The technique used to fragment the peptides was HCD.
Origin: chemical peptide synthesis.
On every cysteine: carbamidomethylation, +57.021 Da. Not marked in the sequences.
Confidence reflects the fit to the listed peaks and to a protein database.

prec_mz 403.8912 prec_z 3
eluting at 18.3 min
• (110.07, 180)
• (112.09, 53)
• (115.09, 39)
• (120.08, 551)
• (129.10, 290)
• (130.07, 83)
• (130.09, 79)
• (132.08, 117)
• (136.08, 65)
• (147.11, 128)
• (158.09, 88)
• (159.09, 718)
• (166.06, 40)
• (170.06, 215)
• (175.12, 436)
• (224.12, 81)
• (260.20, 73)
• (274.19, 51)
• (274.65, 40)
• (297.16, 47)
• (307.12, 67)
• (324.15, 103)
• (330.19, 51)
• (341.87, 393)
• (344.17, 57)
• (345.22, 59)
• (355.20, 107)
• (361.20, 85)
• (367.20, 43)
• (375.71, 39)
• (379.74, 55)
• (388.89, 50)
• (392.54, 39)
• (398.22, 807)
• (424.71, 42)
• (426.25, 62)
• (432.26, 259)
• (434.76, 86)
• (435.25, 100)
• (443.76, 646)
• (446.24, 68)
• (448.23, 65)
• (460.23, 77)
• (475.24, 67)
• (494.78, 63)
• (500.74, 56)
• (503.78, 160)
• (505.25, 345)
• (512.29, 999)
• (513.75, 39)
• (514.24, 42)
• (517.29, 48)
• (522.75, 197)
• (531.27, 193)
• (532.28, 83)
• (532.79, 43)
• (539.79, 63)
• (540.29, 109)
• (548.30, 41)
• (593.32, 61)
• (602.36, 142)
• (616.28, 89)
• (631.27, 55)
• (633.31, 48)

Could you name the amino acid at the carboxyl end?
It is arginine (R).

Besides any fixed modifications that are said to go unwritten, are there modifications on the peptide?
No, there is none to report.

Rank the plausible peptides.
- WHQRGLSAVR - 0.99

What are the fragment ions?
512.29 is y9^2, 398.22 is p-17^3, 159.09 is imm(W), 443.76 is y8^2, 175.12 is y1, 341.87 is y9^3, 432.26 is y4, 110.07 is imm(H), 503.78 is y9-17^2, 602.36 is y6, 324.15 is b2, 435.25 is y8-17^2, 158.09 is y1-17, 434.76 is y8-18^2, 460.23 is b8-17^2, 345.22 is y3, 379.74 is y7^2, 112.09 is imm(R-17), 274.19 is y2, 424.71 is b7-17^2
Probable co-eluting peptide: FGRNTQGSWR [z=3] - 361.20 is b3, 448.23 is y3, 475.24 is b4, 505.25 is y4, 633.31 is y5